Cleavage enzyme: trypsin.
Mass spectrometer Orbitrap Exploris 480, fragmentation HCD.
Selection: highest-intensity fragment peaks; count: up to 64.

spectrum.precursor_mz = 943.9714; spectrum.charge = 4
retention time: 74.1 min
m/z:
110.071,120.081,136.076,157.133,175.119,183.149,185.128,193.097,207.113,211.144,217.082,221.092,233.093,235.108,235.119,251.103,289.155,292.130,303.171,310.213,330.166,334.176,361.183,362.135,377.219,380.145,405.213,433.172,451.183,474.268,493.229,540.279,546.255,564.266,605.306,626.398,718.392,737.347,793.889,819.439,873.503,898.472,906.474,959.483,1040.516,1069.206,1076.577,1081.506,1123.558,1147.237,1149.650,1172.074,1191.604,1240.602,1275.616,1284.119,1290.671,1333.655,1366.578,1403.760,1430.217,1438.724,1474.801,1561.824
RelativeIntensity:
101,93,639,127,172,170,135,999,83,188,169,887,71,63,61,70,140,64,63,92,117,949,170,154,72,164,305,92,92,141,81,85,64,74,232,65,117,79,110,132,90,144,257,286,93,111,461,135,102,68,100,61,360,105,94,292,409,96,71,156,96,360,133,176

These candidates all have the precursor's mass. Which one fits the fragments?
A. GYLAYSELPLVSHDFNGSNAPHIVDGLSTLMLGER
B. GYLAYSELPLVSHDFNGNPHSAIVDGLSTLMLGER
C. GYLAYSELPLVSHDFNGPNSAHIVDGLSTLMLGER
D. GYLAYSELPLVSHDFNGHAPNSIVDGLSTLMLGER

Candidate B: GYLAYSELPLVSHDFNGNPHSAIVDGLSTLMLGER. Counting the matched b and y ions gives 23 for A, 26 for B, 24 for C and 23 for D.

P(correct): 0.99
Assigned peaks:
m/z 193.097: a2+
m/z 334.176: b3+
m/z 221.092: b2+
m/z 136.076: imm. Y
m/z 1076.577: y10+
m/z 1290.671: y12+
m/z 1191.604: y11+
m/z 1438.724: y27++
m/z 405.213: b4+
m/z 1284.119: y24++
m/z 959.483: y27+++
m/z 906.474: y8+
m/z 605.306: y5+
m/z 211.144: int(LP)
m/z 1561.824: y15+
m/z 175.119: y1+
m/z 361.183: y3+
m/z 183.149: int(LP-CO)
m/z 217.082: int(SE)
m/z 380.145: int(YSE)
m/z 1403.760: y13+
m/z 362.135: int(YSE-H2O)
m/z 898.472: y17++
m/z 474.268: y4+
m/z 185.128: int(LA)
m/z 1474.801: y14+
m/z 819.439: y7+
m/z 157.133: int(LA-CO)
m/z 330.166: int(SEL)
m/z 718.392: y6+
m/z 1069.206: y30+++
m/z 1240.602: y23++
m/z 1123.558: y31+++
m/z 110.071: imm. H
m/z 1430.217: y27-NH3++
m/z 1333.655: y25++
m/z 1275.616: y24-NH3++
m/z 120.081: imm. F
m/z 310.213: int(PLV)
m/z 451.183: int(AYSE)
m/z 207.113: int(AY-CO)
m/z 493.229: int(YSEL)
m/z 377.219: a4+
m/z 233.093: int(YS-H2O)
m/z 251.103: int(YS)
m/z 1147.237: y32+++
m/z 235.108: int(AY)
m/z 235.119: int(PH)
m/z 1172.074: y22++